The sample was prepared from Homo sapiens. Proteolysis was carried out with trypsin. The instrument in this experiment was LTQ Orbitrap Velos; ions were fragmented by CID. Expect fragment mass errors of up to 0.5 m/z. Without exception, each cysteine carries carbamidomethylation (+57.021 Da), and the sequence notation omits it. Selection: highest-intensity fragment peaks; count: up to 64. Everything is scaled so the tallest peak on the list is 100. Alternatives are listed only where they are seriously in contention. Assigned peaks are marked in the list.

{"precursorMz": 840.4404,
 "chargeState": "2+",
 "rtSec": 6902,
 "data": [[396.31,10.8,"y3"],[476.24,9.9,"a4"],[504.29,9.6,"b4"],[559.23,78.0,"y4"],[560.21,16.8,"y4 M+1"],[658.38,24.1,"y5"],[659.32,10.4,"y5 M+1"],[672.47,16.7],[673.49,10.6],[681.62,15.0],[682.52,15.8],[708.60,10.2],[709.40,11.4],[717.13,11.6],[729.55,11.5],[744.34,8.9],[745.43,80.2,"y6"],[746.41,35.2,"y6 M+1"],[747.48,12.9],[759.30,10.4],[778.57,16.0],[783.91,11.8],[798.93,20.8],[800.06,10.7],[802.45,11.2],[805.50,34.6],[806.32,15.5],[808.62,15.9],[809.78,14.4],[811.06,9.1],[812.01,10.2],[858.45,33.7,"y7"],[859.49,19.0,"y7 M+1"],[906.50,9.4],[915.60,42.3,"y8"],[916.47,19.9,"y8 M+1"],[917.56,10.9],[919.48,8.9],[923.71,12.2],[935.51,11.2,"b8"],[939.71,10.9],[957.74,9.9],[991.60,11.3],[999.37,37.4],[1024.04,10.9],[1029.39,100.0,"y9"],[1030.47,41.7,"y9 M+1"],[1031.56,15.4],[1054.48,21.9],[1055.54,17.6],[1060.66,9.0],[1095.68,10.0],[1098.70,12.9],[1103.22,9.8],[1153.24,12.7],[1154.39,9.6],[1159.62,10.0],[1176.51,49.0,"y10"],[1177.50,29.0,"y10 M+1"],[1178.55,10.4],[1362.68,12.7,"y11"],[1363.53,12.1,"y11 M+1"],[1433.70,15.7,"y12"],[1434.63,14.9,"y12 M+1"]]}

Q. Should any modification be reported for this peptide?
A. Yes, specifically oxidation on M5 and a heavy SILAC label on K14.

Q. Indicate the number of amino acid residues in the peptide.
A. Its length is 14 residues.

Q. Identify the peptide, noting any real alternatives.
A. FVAWM[Oxidation]NGLSVYQIK[Label:13C(6)15N(2)] - firm

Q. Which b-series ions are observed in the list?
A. b4 and b8.

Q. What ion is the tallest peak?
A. That peak, m/z 1029.39, is y9: the last 9 residues (NGLSVYQIK), charge 1+.

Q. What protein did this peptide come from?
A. Cytoplasmic dynein 1 heavy chain 1 (DYNC1H1, Q14204), residues 2949 to 2962.

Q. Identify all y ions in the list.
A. y3, y4, y5, y6, y7, y8, y9, y10, y11 and y12.